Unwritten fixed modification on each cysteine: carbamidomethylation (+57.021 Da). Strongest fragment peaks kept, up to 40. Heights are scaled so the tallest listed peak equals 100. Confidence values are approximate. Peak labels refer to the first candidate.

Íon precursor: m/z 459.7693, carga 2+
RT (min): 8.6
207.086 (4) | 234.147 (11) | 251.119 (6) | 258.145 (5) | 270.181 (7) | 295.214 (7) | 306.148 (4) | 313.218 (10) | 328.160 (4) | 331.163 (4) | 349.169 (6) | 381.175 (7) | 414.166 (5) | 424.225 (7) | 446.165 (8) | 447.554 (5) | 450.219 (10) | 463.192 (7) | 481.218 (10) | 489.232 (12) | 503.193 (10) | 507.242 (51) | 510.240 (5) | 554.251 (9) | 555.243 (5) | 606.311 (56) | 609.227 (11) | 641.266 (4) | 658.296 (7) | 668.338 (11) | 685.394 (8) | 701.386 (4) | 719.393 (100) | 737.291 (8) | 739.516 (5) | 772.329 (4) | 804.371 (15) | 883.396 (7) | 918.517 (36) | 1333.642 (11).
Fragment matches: y2+ = 234.147 | y3+ = 349.169 | y4+ = 450.219 | y5+ = 507.242 | y6+ = 606.311 | y7+ = 719.393 | b3+ = 313.218 | b7+ = 685.394 | y3-H2O+ = 331.163 | y5-H2O+ = 489.232 | y7-H2O+ = 701.386 | b3-H2O+ = 295.214 | internal-VGT = 258.145 | internal-LVG = 270.181
Match: AKLVGTDSK, 99%
Chemical formula: C39H71N11O14
Monoisotopic mass: 917.5182 Da
Intensity explained: 58%
Bond coverage: 6 of 8
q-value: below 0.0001
Source protein: Do/DeqQ family serine protease (SAMN05444388_102658, A0A1M5JSQ4)
Location: 141-149

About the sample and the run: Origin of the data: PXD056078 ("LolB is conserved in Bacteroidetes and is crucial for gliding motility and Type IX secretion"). The sample was obtained from Flavobacterium johnsoniae. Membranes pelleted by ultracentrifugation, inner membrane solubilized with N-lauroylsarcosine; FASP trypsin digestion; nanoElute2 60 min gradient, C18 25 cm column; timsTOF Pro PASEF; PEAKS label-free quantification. Proteolytic enzyme: trypsin. Spectra were acquired on timsTOF Pro.